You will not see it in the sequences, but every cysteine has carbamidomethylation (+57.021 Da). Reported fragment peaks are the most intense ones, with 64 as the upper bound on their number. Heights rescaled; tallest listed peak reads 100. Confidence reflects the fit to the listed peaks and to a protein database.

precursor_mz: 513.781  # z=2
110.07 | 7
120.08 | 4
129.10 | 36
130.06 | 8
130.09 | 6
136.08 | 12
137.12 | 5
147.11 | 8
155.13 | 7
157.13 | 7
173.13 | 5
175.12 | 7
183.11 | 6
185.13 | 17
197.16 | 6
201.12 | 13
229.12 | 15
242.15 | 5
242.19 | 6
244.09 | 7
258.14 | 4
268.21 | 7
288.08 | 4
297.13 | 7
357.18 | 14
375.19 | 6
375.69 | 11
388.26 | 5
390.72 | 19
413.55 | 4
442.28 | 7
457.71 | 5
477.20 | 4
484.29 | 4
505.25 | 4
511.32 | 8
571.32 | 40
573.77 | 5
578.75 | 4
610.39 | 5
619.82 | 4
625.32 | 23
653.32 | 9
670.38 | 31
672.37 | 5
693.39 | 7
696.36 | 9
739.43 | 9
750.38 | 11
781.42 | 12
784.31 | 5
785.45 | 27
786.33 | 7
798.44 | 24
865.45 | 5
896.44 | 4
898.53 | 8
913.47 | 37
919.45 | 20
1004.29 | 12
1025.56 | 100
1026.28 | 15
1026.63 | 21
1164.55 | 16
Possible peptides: {"LDQVSSEIK[+8.0142]": "99%"}
Mods: a heavy SILAC label on K9
Formula: C37[13C]6H75N9[15N]2O17
Monoisotopic mass: 1025.5484 Da
Share of listed intensity explained: 30%
Taxon: Homo sapiens
Observed mass: 1025.547 Da
Order not shown by the fragments: S6-E7
Peaks accounted for: 571.32 (y5), 913.47 (y8), 670.38 (y6), 798.44 (y7), 390.72 (y7-H2O++), 229.12 (b2), 357.18 (b3), 201.12 (a2), 781.42 (y7-NH3), 155.13 (y1), 268.21 (y2), 137.12 (y1-H2O), 896.44 (y8-NH3), 484.29 (y4)

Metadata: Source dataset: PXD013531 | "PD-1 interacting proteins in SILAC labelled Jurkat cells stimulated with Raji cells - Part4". Organism(s): Homo sapiens. Jurkat-PD-1-OST cells mixed with SILAC heavy (Lys8/Arg10) Raji cells plus SEE, lysed in n-dodecyl-β-maltoside, Strep-Tactin affinity purification, trypsin digestion; Orbitrap Fusion Lumos HCD data-dependent acquisition. Sample conditions: strain: Jurkat T cells with heavy-labelled Raji B cells; material: PD-1-OST affinity-purified complexes from cell lysate; extract: Strep-Tactin affinity purification. The peptides come from proteins digested with trypsin. The instrument was Orbitrap Fusion Lumos. Peaks come from MaxQuant's processed lists, in which most multiply charged fragments are given as 1+.